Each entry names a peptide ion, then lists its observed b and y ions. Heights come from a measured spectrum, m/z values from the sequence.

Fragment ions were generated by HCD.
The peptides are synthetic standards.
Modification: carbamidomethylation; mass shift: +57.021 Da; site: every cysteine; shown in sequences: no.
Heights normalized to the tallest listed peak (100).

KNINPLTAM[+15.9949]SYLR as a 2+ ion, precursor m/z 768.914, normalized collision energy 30
* 175.12 -> 15.0 <y1>
* 243.15 -> 14.0 <b2>
* 288.20 -> 3.0 <y2>
* 356.23 -> 32.0 <b3>
* 451.27 -> 3.0 <y3>
* 470.27 -> 18.0 <b4>
* 534.28 -> 10.0 <y9^2>
* 538.30 -> 5.0 <y4>
* 567.32 -> 3.0 <b5>
* 591.30 -> 4.0 <y10^2>
* 680.41 -> 6.0 <b6>
* 685.33 -> 6.0 <y5>
* 704.87 -> 2.0 <y12^2>
* 756.37 -> 13.0 <y6>
* 781.46 -> 4.0 <b7>
* 852.49 -> 2.0 <b8>
* 857.42 -> 19.0 <y7>
* 970.50 -> 8.0 <y8>
* 1067.56 -> 100.0 <y9>
* 1181.60 -> 37.0 <y10>
* 1294.68 -> 15.0 <y11>
* 1408.73 -> 7.0 <y12>

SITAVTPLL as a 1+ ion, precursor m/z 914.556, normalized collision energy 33
* 201.12 -> 54.1 <b2>
* 245.19 -> 24.3 <y2>
* 302.17 -> 40.6 <b3>
* 342.24 -> 100.0 <y3>
* 373.21 -> 86.5 <b4>
* 443.29 -> 55.4 <y4>
* 472.28 -> 20.3 <b5>
* 573.32 -> 18.9 <b6>
* 670.38 -> 2.7 <b7>

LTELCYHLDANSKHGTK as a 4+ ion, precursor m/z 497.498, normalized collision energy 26
* 147.11 -> 36.0 <y1>
* 215.14 -> 82.0 <b2>
* 221.62 -> 8.0 <y4^2>
* 305.18 -> 46.0 <y3>
* 329.19 -> 6.0 <y6^2>
* 344.18 -> 9.0 <b3>
* 386.21 -> 10.0 <y7^2>
* 421.73 -> 29.0 <y8^2>
* 442.24 -> 62.0 <y4>
* 479.24 -> 15.0 <y9^2>
* 510.91 -> 22.0 <y13^3>
* 535.78 -> 18.0 <y10^2>
* 548.60 -> 19.0 <y14^3>
* 570.34 -> 16.0 <y5>
* 604.31 -> 70.0 <y11^2>
* 625.30 -> 6.0 <y16^3>
* 657.37 -> 26.0 <y6>
* 685.84 -> 51.0 <y12^2>
* 765.86 -> 85.0 <y13^2>
* 771.41 -> 17.0 <y7>
* 822.40 -> 100.0 <y14^2>
* 842.45 -> 35.0 <y8>
* 886.92 -> 13.0 <y15^2>
* 957.47 -> 66.0 <y9>
* 1070.56 -> 53.0 <y10>
* 1207.62 -> 18.0 <y11>
* 1370.68 -> 5.0 <y12>

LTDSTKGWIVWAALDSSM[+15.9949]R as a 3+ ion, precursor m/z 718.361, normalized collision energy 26
* 175.12 -> 4.0 <y1>
* 215.14 -> 9.0 <b2>
* 322.15 -> 4.0 <y2>
* 330.17 -> 4.0 <b3>
* 362.67 -> 3.0 <y6^2>
* 398.19 -> 4.0 <y7^2>
* 409.19 -> 10.0 <y3>
* 433.71 -> 3.0 <y8^2>
* 445.22 -> 3.0 <b8^2>
* 496.22 -> 31.0 <y4>
* 501.77 -> 7.0 <b9^2>
* 518.25 -> 6.0 <b5>
* 526.75 -> 23.0 <y9^2>
* 551.30 -> 11.0 <b10^2>
* 576.28 -> 2.0 <y10^2>
* 611.25 -> 80.0 <y5>
* 644.34 -> 29.0 <b11^2>
* 646.34 -> 3.0 <b6>
* 679.86 -> 43.0 <b12^2>
* 715.38 -> 19.0 <b13^2>
* 724.33 -> 68.0 <y6>
* 771.92 -> 1.0 <b14^2>
* 795.37 -> 100.0 <y7>
* 829.43 -> 3.0 <b15^2>
* 866.40 -> 58.0 <y8>
* 889.44 -> 15.0 <b8>
* 912.46 -> 1.0 <y16^2>
* 969.97 -> 9.0 <y17^2>
* 1002.53 -> 40.0 <b9>
* 1020.50 -> 3.0 <y18^2>
* 1052.48 -> 31.0 <y9>
* 1101.59 -> 75.0 <b10>
* 1151.55 -> 5.0 <y10>
* 1287.67 -> 6.0 <b11>
* 1358.71 -> 1.0 <b12>
* 1429.75 -> 3.0 <b13>

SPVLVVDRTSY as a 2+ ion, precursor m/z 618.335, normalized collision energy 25
* 182.08 -> 11.0 <y1>
* 185.09 -> 26.0 <b2>
* 269.11 -> 12.0 <y2>
* 284.16 -> 70.0 <b3>
* 370.16 -> 4.0 <y3>
* 397.24 -> 62.0 <b4>
* 476.76 -> 3.0 <y8^2>
* 484.28 -> 5.0 <b9^2>
* 496.31 -> 44.0 <b5>
* 526.29 -> 13.0 <y9^2>
* 527.80 -> 15.0 <b10^2>
* 574.82 -> 17.0 <y10^2>
* 595.38 -> 11.0 <b6>
* 641.29 -> 30.0 <y5>
* 710.41 -> 3.0 <b7>
* 740.36 -> 90.0 <y6>
* 839.43 -> 100.0 <y7>
* 866.51 -> 5.0 <b8>
* 952.51 -> 84.0 <y8>
* 967.56 -> 6.0 <b9>
* 1051.58 -> 28.0 <y9>
* 1054.59 -> 8.0 <b10>

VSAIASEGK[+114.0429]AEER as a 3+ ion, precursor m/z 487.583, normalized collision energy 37
* 175.12 -> 25.0 <y1>
* 187.11 -> 25.0 <b2>
* 258.14 -> 6.0 <b3>
* 304.16 -> 41.0 <y2>
* 373.69 -> 8.0 <y5^2>
* 402.20 -> 9.0 <y6^2>
* 433.20 -> 22.0 <y3>
* 466.73 -> 2.0 <y7^2>
* 504.24 -> 69.0 <y4>
* 510.24 -> 11.0 <y8^2>
* 545.76 -> 6.0 <y9^2>
* 602.30 -> 2.0 <y10^2>
* 746.38 -> 22.0 <y5>
* 803.40 -> 92.0 <y6>
* 932.44 -> 40.0 <y7>
* 1019.48 -> 94.0 <y8>
* 1090.51 -> 100.0 <y9>
* 1203.60 -> 6.0 <y10>

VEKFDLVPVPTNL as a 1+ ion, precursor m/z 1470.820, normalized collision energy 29
* 229.12 -> 2.0 <b2>
* 246.14 -> 4.0 <y2>
* 347.19 -> 2.0 <y3>
* 357.21 -> 4.0 <b3>
* 444.25 -> 98.0 <y4>
* 504.28 -> 8.0 <b4>
* 543.31 -> 2.0 <y5>
* 619.31 -> 13.0 <b5>
* 640.37 -> 100.0 <y6>
* 732.39 -> 29.0 <b6>
* 739.43 -> 14.0 <y7>
* 831.46 -> 93.0 <b7>
* 852.52 -> 2.0 <y8>
* 928.51 -> 18.0 <b8>
* 1027.58 -> 66.0 <b9>
* 1124.64 -> 2.0 <b10>
* 1225.68 -> 4.0 <b11>
* 1242.71 -> 3.0 <y11>
* 1339.73 -> 5.0 <b12>

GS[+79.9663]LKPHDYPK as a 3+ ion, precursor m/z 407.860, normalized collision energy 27
* 147.11 -> 73.0 <y1>
* 244.17 -> 100.0 <y2>
* 330.16 -> 32.0 <y5^2>
* 378.69 -> 98.0 <y6^2>
* 407.23 -> 93.0 <y3>
* 442.73 -> 63.0 <y7^2>
* 499.28 -> 19.0 <y8^2>
* 522.26 -> 75.0 <y4>
* 659.31 -> 29.0 <y5>
* 756.37 -> 78.0 <y6>